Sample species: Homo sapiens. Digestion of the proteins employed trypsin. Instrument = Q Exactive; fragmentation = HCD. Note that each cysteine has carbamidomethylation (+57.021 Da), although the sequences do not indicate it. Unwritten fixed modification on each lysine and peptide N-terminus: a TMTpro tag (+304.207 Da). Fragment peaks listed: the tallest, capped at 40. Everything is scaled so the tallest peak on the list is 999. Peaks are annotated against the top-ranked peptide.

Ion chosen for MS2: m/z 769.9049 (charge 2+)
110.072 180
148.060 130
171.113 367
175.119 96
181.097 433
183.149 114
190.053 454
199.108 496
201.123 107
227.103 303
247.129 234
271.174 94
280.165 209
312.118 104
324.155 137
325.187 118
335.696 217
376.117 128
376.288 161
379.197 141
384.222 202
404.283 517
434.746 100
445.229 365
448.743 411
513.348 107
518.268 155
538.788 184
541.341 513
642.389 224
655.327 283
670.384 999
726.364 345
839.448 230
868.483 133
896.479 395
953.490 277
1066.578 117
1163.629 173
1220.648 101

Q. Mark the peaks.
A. 148.060 -> y1; 247.129 -> y2; 445.229 -> y4; 404.283 -> b1; 541.341 -> b2; 670.384 -> b3; 896.479 -> b5; 448.743 -> b5^2; 538.788 -> b7-18^2; 376.288 -> a1; 513.348 -> a2; 642.389 -> a3; 868.483 -> a5; 171.113 -> PT-28 internal; 181.097 -> PT-18 internal; 199.108 -> PT internal; 201.123 -> TV internal; 227.103 -> EP internal; 324.155 -> PEP internal; 110.072 -> immonium H

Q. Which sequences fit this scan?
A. VHEPEPTPTVE, 0.99

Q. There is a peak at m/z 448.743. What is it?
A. The ion observed at m/z 448.743 is b5^2. It represents the first 5 residues (VHEPE), charge 2+.